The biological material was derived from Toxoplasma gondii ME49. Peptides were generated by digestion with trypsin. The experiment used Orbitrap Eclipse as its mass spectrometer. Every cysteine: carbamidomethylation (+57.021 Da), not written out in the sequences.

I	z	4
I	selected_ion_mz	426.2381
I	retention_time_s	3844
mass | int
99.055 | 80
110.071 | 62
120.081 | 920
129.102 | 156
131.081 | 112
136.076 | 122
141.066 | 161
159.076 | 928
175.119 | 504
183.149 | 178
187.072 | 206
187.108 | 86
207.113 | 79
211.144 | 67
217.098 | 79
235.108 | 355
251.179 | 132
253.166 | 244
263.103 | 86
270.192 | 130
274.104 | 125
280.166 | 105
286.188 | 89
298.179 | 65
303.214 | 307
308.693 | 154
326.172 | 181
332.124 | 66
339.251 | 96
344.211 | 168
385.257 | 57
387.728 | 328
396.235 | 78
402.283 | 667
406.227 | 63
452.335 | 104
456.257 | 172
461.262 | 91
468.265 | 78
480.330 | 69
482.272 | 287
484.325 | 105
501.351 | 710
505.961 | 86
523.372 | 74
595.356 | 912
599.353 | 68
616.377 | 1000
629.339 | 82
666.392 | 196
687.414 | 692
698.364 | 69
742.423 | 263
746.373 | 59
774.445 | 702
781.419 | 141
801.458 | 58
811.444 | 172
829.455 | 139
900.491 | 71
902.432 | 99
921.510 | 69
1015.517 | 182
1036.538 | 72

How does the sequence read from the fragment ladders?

The precursor's neutral mass is 1700.923 Da, given m/z 426.2381 and charge 4+.

y fragments, read from the C-terminus, starting with one water and one proton (19.018):
y1 175.119: +156.101 = R
y2 303.214: +128.095 = K
y3 402.283: +99.069 = V
y4 501.351: +99.068 = V
y5 616.377: +115.026 = D
y6 687.414: +71.037 = A
y7 774.445: +87.031 = S
y8 921.510: +147.065 = F
y9 1036.538: +115.028 = D
Remainder from the last y ion to MH+: 665.39 = an unread stretch

b ions read from the N-terminal end; the starting point is a proton (1.007):
b 187.072: +186.065 = possibly W, or A + D, or E + G
b 456.257: +269.185 = possibly L/I + R
b 666.392: +210.135 = possibly L/I + P
b 781.419: +115.027 = D
b 1015.517: +234.098 = possibly A + Y, or F + S, or H + P

The steps fix [186.065 Da][269.185 Da][210.135 Da]DFSADVVKR, where a mass stands for residues that they leave open.

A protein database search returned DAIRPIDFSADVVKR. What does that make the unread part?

186.065 Da is DA, whose residues add up to 186.064.
269.185 Da is IR, whose residues add up to 269.185.
210.135 Da is PI, whose residues add up to 210.137.
Calculated mass 1700.921 Da; observed 1700.923 Da.

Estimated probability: 0.99
Marked peaks: {"120.081": "Imm-F", "159.076": "a(2)", "175.119": "y(1)", "183.149": "internal PI-CO", "187.072": "b(2)", "207.113": "internal FS-CO", "211.144": "internal PI", "217.098": "internal FS-H2O", "235.108": "internal FS", "251.179": "y(4)²⁺", "263.103": "internal DF", "270.192": "internal IR", "274.104": "internal SAD", "286.188": "y(2)-NH3", "303.214": "y(2)", "308.693": "y(5)²⁺", "326.172": "internal PID", "344.211": "y(6)²⁺", "385.257": "y(3)-NH3", "387.728": "y(7)²⁺", "402.283": "y(3)", "456.257": "b(4)", "461.262": "y(8)²⁺", "468.265": "y(12)³⁺", "480.330": "internal IRPI", "482.272": "internal RPID", "484.325": "y(4)-NH3", "501.351": "y(4)", "505.961": "y(13)³⁺", "599.353": "y(5)-NH3", "616.377": "y(5)", "666.392": "b(6)", "687.414": "y(6)", "774.445": "y(7)", "781.419": "b(7)", "921.510": "y(8)", "1015.517": "b(9)", "1036.538": "y(9)"}